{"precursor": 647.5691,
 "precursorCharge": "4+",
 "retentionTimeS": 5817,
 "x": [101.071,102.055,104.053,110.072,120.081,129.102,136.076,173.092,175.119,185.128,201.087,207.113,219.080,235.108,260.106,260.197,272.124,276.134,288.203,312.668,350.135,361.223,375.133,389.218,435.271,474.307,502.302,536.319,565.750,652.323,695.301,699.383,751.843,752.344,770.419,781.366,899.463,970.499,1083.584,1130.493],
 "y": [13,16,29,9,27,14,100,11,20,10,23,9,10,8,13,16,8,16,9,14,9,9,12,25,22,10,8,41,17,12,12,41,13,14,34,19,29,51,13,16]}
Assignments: y2 at 260.197, b6 at 652.323, b7 at 781.366, y1-H2O at 129.102, int. EYG at 350.135, int. DMQ at 375.133, Q immonium at 101.071, E immonium at 102.055, M immonium at 104.053, H immonium at 110.072, F immonium at 120.081, Y immonium at 136.076
Best candidate: MVHNGIEYGDMQLISESYFILK
Reliability: about even, 60%
Measured neutral mass: 2586.247 Da

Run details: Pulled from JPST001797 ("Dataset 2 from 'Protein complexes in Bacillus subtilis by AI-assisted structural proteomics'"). Material from Bacillus subtilis subsp. subtilis str. 168 was analysed. Sample details: strain: 168; material: cell debris (insoluble fraction); treatment: in-cell crosslinking with DSSO; fraction: SCX 6, SEC 7. The protease here was trypsin. The mass spectrometer was Q Exactive HF.